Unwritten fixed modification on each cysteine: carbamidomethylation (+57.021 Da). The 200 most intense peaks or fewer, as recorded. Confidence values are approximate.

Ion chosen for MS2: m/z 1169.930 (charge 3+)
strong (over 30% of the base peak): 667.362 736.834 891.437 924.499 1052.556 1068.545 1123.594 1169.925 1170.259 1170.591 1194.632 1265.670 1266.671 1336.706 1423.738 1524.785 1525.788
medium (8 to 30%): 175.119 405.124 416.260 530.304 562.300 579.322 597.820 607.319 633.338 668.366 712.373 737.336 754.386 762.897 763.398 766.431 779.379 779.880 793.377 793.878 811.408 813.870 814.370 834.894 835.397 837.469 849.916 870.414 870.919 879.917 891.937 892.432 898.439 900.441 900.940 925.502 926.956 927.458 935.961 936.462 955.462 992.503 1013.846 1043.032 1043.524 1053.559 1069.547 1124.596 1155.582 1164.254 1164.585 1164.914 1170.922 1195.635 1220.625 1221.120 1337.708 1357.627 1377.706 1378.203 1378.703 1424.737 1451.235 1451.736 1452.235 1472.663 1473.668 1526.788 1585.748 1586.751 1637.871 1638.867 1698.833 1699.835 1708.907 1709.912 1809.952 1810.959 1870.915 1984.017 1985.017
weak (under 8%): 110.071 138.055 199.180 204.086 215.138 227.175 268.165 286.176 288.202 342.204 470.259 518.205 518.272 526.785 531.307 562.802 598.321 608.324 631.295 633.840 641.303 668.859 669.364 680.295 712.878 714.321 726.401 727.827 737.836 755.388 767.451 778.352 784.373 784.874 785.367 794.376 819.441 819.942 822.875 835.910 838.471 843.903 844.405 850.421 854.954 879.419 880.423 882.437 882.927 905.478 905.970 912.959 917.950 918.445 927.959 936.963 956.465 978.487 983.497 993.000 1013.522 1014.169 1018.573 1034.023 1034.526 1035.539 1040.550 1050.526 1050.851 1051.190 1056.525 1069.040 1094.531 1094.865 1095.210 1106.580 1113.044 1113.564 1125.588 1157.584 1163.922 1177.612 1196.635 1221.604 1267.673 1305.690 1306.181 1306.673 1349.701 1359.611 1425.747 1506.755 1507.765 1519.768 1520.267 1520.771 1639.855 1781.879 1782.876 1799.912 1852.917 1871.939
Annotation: 175.119 is y1; 288.202 is y2; 416.260 is y3; 530.304 is y4; 667.362 is y5; 766.431 is y6; 837.469 is y7; 924.499 is y8; 1052.556 is y9; 526.785 is y9²⁺; 1123.594 is y10; 562.300 is y10²⁺; 1194.632 is y11; 597.820 is y11²⁺; 1265.670 is y12; 633.338 is y12²⁺; 1336.706 is y13; 668.859 is y13²⁺; 1423.738 is y14; 712.373 is y14²⁺; 1524.785 is y15; 762.897 is y15²⁺; 1637.871 is y16; 819.441 is y16²⁺; 1708.907 is y17; 854.954 is y17²⁺; 1809.952 is y18; 905.478 is y18²⁺; 1018.573 is y20²⁺; 1220.625 is y24²⁺; 1377.706 is y28²⁺; 1451.235 is y29²⁺; 1519.768 is y30²⁺; 227.175 is b2; 342.204 is b3; 470.259 is b4; 607.319 is b5; 754.386 is b6; 811.408 is b7; 898.439 is b8; 955.462 is b9; 1068.545 is b10; 1155.582 is b11; 1357.627 is b13; 1472.663 is b14; 736.834 is b14²⁺; 1585.748 is b15; 793.377 is b15²⁺; 1698.833 is b16; 849.916 is b16²⁺; 900.441 is b17²⁺; 1870.915 is b18; 935.961 is b18²⁺; 992.503 is b19²⁺; 1043.032 is b20²⁺; 1157.584 is b23²⁺; 518.272 is y9-NH3²⁺; 1177.612 is y11-NH3; 1507.765 is y15-NH3; 1050.526 is b10-H2O; 727.827 is b14-H2O²⁺; 784.373 is b15-H2O²⁺; 1781.879 is b17-H2O; 891.437 is b17-H2O²⁺; 1852.917 is b18-H2O; 926.956 is b18-H2O²⁺; 983.497 is b19-H2O²⁺; 1034.023 is b20-H2O²⁺; 199.180 is a2; 579.322 is a5; 1040.550 is a10; 1163.922 is precursor-H2O³⁺; 1164.254 is precursor-NH3³⁺; 1169.925 is precursor³⁺; 215.138 is internal-LT; 268.165 is internal-LTA-H2O; 286.176 is internal-LTA; 405.124 is internal-SSDD; 110.071 is Imm-H; 531.307 is y4 M+1; 562.802 is y10²⁺ M+1; 598.321 is y11²⁺ M+1; 608.324 is b5 M+1; 633.840 is y12²⁺ M+1; 668.366 is y5 M+1; 669.364 is y13²⁺ M+1; 712.878 is y14²⁺ M+1; 737.336 is b14²⁺ M+1; 737.836 is b14²⁺ M+2; 755.388 is b6 M+1; 763.398 is y15²⁺ M+1; 784.874 is b15-H2O²⁺ M+1; 793.878 is b15²⁺ M+1; 794.376 is b15²⁺ M+2; 819.942 is y16²⁺ M+1; 838.471 is y7 M+1; 850.421 is b16²⁺ M+1; 891.937 is b17-H2O²⁺ M+1; 892.432 is b17-H2O²⁺ M+2; 900.940 is b17²⁺ M+1; 925.502 is y8 M+1; 927.458 is b18-H2O²⁺ M+1; 927.959 is b18-H2O²⁺ M+2; 936.462 is b18²⁺ M+1; 936.963 is b18²⁺ M+2; 956.465 is b9 M+1; 993.000 is b19²⁺ M+1; 1034.526 is b20-H2O²⁺ M+1; 1053.559 is y9 M+1; 1069.547 is b10 M+1; 1124.596 is y10 M+1; 1164.585 is precursor-NH3³⁺ M+1; 1164.914 is precursor-NH3³⁺ M+2; 1170.259 is precursor³⁺ M+1; 1170.591 is precursor³⁺ M+2; 1170.922 is precursor³⁺ M+3; 1195.635 is y11 M+1; 1196.635 is y11 M+2; 1221.120 is y24²⁺ M+1; 1266.671 is y12 M+1; 1267.673 is y12 M+2; 1337.708 is y13 M+1; 1378.203 is y28²⁺ M+1; 1378.703 is y28²⁺ M+2; 1424.737 is y14 M+1; 1425.747 is y14 M+2; 1451.736 is y29²⁺ M+1; 1452.235 is y29²⁺ M+2; 1473.668 is b14 M+1; 1520.267 is y30²⁺ M+1; 1520.771 is y30²⁺ M+2; 1525.788 is y15 M+1; 1526.788 is y15 M+2; 1586.751 is b15 M+1; 1638.867 is y16 M+1; 1699.835 is b16 M+1; 1709.912 is y17 M+1; 1782.876 is b17-H2O M+1; 1810.959 is y18 M+1
Ranked matches:
1. ILDQHFGSGISSDDLLTAITSAAAAQSAVHNQLR (secure, 99%)
Intensity explained: 86%; Backbone bonds with an ion: 31 of 33; Neutral mass: 3506.768 Da; Stretches of unproven order: S12-D13

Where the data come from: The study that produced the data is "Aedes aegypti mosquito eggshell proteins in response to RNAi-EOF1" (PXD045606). The sample was sourced from Aedes aegypti aegypti. Experimental condition: material: eggshell from mature ovarian follicles; extract: 6 M guanidine hydrochloride extraction, gel band; time: 4 days after blood meal. The peptides come from proteins digested with trypsin. Spectrometer: Q Exactive Plus.